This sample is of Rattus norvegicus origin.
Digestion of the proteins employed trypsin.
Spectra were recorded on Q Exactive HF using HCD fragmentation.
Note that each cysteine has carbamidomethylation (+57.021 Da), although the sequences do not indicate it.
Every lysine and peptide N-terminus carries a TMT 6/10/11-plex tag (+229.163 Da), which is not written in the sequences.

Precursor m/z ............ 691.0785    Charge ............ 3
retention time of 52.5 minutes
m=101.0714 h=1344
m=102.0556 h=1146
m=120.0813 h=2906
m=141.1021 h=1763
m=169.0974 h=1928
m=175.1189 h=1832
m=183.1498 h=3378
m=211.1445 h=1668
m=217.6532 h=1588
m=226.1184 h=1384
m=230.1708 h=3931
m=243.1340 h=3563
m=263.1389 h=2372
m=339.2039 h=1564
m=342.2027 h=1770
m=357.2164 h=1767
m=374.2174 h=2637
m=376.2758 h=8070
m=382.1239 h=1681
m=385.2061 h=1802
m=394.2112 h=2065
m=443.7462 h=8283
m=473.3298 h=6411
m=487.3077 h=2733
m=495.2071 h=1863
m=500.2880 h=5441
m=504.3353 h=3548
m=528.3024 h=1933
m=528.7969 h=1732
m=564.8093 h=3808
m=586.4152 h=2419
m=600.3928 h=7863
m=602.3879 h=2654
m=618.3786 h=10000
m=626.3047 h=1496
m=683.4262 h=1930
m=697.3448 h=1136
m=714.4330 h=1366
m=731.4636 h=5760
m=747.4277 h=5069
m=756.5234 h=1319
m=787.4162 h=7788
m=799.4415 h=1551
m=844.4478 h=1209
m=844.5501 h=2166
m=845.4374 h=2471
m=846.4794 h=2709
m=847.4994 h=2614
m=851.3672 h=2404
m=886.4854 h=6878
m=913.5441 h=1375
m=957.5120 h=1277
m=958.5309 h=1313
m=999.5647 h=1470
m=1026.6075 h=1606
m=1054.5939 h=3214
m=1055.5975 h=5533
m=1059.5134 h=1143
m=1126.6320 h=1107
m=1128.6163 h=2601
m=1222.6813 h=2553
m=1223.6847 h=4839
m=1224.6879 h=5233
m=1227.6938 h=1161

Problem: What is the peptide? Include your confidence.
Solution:
* VADGSQVLEVLLNQK [0.99]

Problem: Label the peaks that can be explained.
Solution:
imm Q	101.0714
imm E	102.0556
tag ion	230.1708
internal VLE	342.2027
y1	376.2758
a3	487.3077
y2	504.3353
y3	618.3786
y4-NH3	714.4330
y4	731.4636
b6	787.4162
y5	844.5501
b7	886.4854
b8	999.5647
b9	1128.6163

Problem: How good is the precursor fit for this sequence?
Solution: m/z (calc) = 691.0770; error = +2.2 ppm.

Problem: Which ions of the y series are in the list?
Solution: y1, y2, y3, y4 and y5.